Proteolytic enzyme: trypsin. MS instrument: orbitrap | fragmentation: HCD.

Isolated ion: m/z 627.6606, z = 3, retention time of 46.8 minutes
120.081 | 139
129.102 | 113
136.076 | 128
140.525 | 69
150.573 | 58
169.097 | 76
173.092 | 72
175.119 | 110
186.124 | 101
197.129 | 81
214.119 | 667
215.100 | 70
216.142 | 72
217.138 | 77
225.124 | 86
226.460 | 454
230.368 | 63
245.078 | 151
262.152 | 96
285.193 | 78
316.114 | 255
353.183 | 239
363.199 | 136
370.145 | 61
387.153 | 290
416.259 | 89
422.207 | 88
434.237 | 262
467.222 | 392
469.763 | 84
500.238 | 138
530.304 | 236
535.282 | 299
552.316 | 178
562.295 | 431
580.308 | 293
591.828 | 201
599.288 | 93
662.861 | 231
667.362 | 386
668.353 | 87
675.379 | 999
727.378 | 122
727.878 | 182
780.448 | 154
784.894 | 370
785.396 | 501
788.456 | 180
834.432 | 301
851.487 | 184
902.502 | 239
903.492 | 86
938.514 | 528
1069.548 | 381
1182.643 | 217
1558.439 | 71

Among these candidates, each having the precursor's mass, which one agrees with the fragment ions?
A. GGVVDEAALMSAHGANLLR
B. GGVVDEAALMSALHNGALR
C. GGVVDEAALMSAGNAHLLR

GGVVDEAALMSALHNGALR, candidate B. Per candidate, the matched b and y ions number 14 for A, 17 for B and 14 for C.

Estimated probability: 99%
What each peak is: 175.119 is y1, 416.259 is y4, 530.304 is y5, 667.362 is y6, 780.448 is y7, 851.487 is y8, 938.514 is y9, 469.763 is y9²⁺, 1069.548 is y10, 535.282 is y10²⁺, 1182.643 is y11, 591.828 is y11²⁺, 662.861 is y13²⁺, 727.378 is y14²⁺, 784.894 is y15²⁺, 834.432 is y16²⁺, 214.119 is b3, 186.124 is a3, 316.114 is internal DEA, 387.153 is internal DEAA, 727.878 is y14²⁺ isotope, 785.396 is y15²⁺ isotope